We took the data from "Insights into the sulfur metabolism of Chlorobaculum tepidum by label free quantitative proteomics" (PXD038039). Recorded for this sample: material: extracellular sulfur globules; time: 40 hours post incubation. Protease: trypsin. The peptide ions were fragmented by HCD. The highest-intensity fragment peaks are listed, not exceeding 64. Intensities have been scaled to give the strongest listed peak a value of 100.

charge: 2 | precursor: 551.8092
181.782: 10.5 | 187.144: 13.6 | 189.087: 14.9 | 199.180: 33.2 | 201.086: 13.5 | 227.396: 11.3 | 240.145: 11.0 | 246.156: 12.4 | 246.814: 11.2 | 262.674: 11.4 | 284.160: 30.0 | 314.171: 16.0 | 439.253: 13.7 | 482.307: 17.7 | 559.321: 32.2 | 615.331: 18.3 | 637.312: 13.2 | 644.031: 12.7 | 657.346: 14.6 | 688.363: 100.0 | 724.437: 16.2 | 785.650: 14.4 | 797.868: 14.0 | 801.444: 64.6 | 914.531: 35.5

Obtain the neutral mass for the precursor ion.
1101.604 Da, found by subtracting 1.00728 from the m/z and multiplying the difference by 2.

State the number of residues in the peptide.
Residues: 10.

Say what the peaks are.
{"246.156": "y2", "559.321": "y5", "688.363": "y6", "801.444": "y7", "914.531": "y8", "189.087": "b2", "615.331": "b6", "284.160": "b3-18", "201.086": "internal EA", "314.171": "internal IEA"}

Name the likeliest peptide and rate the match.
STLIEALEAR (0.99)

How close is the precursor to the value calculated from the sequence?
The theoretical value, m/z 551.8088, yields a relative error of +0.8 ppm.